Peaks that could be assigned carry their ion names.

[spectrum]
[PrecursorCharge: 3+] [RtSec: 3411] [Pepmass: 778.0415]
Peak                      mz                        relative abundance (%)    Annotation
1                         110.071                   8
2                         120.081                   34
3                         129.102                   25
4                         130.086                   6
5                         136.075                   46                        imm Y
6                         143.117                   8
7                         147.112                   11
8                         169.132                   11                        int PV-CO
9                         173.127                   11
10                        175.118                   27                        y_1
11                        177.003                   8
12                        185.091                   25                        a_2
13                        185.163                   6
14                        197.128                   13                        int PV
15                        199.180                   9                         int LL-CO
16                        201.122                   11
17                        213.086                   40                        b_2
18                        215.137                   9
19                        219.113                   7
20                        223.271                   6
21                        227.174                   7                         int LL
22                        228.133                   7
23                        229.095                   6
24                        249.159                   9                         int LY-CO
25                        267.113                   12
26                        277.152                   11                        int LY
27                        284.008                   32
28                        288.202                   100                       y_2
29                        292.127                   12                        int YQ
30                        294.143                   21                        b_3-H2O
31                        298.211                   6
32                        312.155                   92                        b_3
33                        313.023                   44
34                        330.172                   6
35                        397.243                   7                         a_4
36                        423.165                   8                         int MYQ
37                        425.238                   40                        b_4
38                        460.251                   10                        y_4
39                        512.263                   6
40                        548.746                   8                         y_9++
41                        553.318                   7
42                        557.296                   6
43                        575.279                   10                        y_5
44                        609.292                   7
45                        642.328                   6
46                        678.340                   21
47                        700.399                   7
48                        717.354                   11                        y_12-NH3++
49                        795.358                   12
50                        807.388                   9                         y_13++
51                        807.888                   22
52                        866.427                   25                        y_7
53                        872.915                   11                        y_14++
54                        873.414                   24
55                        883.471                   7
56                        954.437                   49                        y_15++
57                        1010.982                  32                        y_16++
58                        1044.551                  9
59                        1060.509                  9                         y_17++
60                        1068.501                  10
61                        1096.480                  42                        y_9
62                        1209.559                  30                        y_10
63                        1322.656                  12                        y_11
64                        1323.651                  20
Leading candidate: DPVLYMYQLLDDYKDGDLR
Match confidence: firm
Runners-up: none in contention
Modifications: none
Precursor mass error: -2.8 ppm
Explained intensity: 63%
Backbone bonds with an ion: 13 of 18
Species: Homo sapiens
Precursor neutral mass: 2331.103 Da

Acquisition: Organism(s): Homo sapiens. Digestion of the proteins employed trypsin. Fragmented by HCD.